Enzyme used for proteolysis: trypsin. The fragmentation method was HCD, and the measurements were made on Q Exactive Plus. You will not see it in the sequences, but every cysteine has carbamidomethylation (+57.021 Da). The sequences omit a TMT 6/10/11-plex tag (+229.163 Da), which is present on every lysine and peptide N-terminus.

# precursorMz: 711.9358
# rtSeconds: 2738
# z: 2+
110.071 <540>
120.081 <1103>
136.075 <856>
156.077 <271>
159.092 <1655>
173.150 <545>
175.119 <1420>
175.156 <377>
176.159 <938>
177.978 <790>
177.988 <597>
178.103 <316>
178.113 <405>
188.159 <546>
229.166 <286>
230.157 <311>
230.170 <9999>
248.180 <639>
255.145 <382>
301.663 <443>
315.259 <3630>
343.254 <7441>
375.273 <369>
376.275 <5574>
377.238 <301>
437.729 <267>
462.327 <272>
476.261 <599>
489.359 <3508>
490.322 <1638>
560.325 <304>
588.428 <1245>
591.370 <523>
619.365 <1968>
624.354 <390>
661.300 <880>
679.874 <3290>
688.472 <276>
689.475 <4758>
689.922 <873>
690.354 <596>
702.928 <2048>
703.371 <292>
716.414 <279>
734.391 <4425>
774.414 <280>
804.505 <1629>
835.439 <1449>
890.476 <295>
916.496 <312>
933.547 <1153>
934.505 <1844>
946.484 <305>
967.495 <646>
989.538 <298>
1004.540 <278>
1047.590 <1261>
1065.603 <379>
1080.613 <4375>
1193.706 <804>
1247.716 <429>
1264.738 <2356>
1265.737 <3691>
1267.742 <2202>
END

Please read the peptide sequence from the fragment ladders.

The precursor's neutral mass is 1421.857 Da, given m/z 711.9358 and charge 2+.

The y ions, taken from the C-terminus, build up from water plus a proton (19.018):
y1 376.275: +357.257 = K(+229.16)
y2 489.359: +113.084 = L/I
y3 588.428: +99.069 = V
y4 689.475: +101.047 = T
y5 804.505: +115.030 = D
y6 933.547: +129.042 = E
y7 1080.613: +147.066 = F
MH+ exceeds the last y ion by 342.25, corresponding to L/I with the terminal +229.16

We read the b series from the N-terminus, starting from a proton (1.007):
b1 343.254: +342.247 = L/I with the terminal +229.16
b2 490.322: +147.068 = F
b3 619.365: +129.043 = E
b4 734.391: +115.026 = D
b5 835.439: +101.048 = T
b6 934.505: +99.066 = V
b7 1047.590: +113.085 = L/I
Last b ion to whole peptide (MH+, less water): 357.26 = K(+229.16)

The matching peptide is IFEDTVLK; 1421.854 Da is its calculated mass. The mass differences alone cannot distinguish L from I.

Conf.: near certain, 99%
Assigned peaks:
| m/z | ion |
|---|---|
| 120.081 | imm. F |
| 230.170 | cleaved tag |
| 315.259 | a1 |
| 343.254 | b1 |
| 376.275 | y1 |
| 462.327 | a2 |
| 489.359 | y2 |
| 490.322 | b2 |
| 588.428 | y3 |
| 591.370 | a3 |
| 619.365 | b3 |
| 689.475 | y4 |
| 702.928 | prec-H2O++ |
| 734.391 | b4 |
| 804.505 | y5 |
| 835.439 | b5 |
| 916.496 | b6-H2O |
| 933.547 | y6 |
| 934.505 | b6 |
| 1047.590 | b7 |
| 1080.613 | y7 |